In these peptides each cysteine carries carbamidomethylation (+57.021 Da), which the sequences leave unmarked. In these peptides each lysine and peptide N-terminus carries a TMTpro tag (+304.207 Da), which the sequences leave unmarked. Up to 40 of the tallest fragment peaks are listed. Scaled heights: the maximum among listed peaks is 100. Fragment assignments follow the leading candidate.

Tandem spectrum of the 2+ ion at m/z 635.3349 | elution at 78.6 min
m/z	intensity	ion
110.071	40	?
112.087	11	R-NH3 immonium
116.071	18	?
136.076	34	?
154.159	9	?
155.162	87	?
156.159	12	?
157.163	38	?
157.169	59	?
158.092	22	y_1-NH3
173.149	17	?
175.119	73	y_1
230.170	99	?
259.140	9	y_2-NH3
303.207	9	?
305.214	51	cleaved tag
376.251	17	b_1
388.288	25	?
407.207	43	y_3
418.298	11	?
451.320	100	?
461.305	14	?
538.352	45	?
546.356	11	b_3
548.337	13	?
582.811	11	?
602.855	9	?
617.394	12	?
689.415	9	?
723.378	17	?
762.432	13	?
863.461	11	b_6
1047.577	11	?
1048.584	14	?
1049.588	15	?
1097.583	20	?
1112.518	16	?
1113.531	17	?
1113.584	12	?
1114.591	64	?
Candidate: AIGMADMTR (very strong)
PTMs: only the fixed ones; Elemental formula: C46[13C]7H93N13[15N]2O16S2; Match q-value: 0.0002; Measured neutral mass: 1268.655 Da; Order not shown by the fragments: I2-G3, M4-D6, M7-T8

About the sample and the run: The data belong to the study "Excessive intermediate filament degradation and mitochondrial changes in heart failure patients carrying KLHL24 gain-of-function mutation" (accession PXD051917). This sample is of Homo sapiens origin. Digested with trypsin. Setup: Orbitrap Exploris 480, HCD.